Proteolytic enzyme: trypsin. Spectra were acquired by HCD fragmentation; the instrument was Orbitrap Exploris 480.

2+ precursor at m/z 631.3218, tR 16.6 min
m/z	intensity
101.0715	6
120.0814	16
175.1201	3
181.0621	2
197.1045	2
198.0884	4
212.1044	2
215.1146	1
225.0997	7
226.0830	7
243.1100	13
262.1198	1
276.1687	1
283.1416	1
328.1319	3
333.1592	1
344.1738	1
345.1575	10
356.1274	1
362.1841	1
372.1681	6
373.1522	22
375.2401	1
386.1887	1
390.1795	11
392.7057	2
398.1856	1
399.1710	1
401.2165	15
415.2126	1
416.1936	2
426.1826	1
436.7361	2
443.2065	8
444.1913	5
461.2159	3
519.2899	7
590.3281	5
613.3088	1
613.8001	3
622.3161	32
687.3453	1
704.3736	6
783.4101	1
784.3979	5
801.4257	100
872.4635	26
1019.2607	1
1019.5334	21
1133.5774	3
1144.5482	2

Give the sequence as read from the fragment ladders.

The precursor, m/z 631.3218 with charge state 2+, has neutral mass 1260.629 Da.

y-ion ladder, read starting at the C-terminus, from H2O plus a proton (19.018):
y1 175.1201: +156.1023 = R
y2 276.1687: +101.0486 = T
y3 375.2401: +99.0714 = V
y5 519.2899: +144.0498 = possibly G + S (order not shown)
y6 590.3281: +71.0382 = A
y7 704.3736: +114.0455 = N
y8 801.4257: +97.0521 = P
y9 872.4635: +71.0378 = A
y10 1019.5334: +147.0699 = F
y11 1133.5774: +114.0440 = N
Whole peptide (MH+) minus the last y ion: 128.06 = Q

b-ion series, N-terminus onward, starting at 1.007 (a proton):
b2 243.1100: +242.1027 = possibly N + Q (order not shown)
b3 390.1795: +147.0695 = F
b4 461.2159: +71.0364 = A

Result: QNFAPNA(144.0498 Da)VTR, incomplete where a mass is shown.

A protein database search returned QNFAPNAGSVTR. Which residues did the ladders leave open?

144.0498 = GS (calculated 144.053)
The peptide's calculated mass is 1260.621 Da.

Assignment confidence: near certain
Assignments: a1+ (101.07), imm. F (120.08), y1+ (175.12), internal-PN (212.10), a2+ (215.11), b2-H2O+ (225.10), b2-NH3+ (226.08), b2+ (243.11), internal-NF (262.12), y2+ (276.17), internal-APN (283.14), internal-NFA (333.16), y7-NH3++ (344.17), a3+ (362.18), b3-H2O+ (372.17), b3-NH3+ (373.15), y3+ (375.24), b3+ (390.18), y8-NH3++ (392.71), y8++ (401.22), y9++ (436.74), b4-H2O+ (443.21), b4-NH3+ (444.19), b4+ (461.22), y5+ (519.29), y6+ (590.33), p-H2O++ (622.32), y7-NH3+ (687.35), y7+ (704.37), y8-H2O+ (783.41), y8-NH3+ (784.40), y8+ (801.43), y9+ (872.46), y10+ (1019.53), y11+ (1133.58)